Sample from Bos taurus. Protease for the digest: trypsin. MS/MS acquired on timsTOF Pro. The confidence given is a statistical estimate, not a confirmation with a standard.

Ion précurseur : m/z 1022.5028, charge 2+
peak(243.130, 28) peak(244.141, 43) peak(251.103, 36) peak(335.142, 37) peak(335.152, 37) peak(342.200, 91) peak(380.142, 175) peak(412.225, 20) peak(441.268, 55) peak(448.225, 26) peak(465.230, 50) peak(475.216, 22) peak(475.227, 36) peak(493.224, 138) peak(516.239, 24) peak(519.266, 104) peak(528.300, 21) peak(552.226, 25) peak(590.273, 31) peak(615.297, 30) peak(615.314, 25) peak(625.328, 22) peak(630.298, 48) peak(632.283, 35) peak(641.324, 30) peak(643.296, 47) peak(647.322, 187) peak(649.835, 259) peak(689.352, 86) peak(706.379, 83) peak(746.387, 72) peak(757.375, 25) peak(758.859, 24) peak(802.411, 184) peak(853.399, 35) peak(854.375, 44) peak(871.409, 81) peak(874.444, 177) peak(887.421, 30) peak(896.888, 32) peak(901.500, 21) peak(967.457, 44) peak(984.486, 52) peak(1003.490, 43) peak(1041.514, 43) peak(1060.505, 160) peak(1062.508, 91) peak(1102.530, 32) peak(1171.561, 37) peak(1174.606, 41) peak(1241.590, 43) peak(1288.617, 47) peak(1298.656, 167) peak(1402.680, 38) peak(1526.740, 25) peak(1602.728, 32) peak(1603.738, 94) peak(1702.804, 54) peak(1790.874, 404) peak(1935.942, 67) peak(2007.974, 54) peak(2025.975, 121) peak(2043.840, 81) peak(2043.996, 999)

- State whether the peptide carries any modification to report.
  Reportable modification: yes; carbamidomethylation on C18.

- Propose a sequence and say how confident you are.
  1. ELVVSNNDIGEAGVQALC[Carbamidomethyl]R	99%

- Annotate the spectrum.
  2044.00 [precursor]; 647.32 [y5]; 874.44 [y8]; 1060.51 [y10]; 519.27 [y4]; 1603.74 [y15]; 342.20 [b3]; 871.41 [b8]; 746.39 [y6]; 441.27 [b4]; 1702.80 [y16]; 984.49 [b9]; 630.30 [y5-NH3]; 1288.62 [y12]; 854.38 [b8-NH3]; 967.46 [b9-NH3]; 1041.51 [b10]; 1003.49 [y9]; 1241.59 [b12]; 1402.68 [y13]; 335.15 [y2]; 853.40 [b8-H2O]; 243.13 [b2]; 448.23 [y3]; 758.86 [y14++]; 528.30 [b5]

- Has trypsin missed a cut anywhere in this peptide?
  Zero.

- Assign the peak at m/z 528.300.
  The peak at m/z 528.300 is the ion b5, which here means the first 5 residues (ELVVS), charge 1+.